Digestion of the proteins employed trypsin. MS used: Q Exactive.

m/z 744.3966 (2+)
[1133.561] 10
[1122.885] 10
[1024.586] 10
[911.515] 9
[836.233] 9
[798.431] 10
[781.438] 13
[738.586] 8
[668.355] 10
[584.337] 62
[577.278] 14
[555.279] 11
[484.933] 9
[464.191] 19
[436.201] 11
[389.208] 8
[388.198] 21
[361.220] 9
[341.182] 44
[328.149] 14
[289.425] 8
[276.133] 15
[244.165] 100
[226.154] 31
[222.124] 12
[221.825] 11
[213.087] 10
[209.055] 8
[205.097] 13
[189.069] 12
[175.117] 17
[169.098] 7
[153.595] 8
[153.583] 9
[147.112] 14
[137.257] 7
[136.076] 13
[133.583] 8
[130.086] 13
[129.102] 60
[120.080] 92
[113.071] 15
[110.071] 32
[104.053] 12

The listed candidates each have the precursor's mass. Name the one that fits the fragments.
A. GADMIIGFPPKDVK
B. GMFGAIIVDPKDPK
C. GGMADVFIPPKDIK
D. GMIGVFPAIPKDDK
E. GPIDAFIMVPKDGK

Final answer: B, GMFGAIIVDPKDPK. Count of matched b and y ions: 1 for A, 9 for B, 1 for C, 2 for D and 1 for E.

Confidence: very high
Fragment matches: 104.053: immonium M, 120.080: immonium F, 129.102: y_1-H2O, 130.086: y_1-NH3, 147.112: y_1, 189.069: b_2, 205.097: int FG, 213.087: int DP, 226.154: y_2-H2O, 244.165: y_2, 276.133: int FGA, 341.182: y_3-H2O, 436.201: a_5, 464.191: b_5, 577.278: b_6, 584.337: y_5, 798.431: y_7, 911.515: y_8, 1024.586: y_9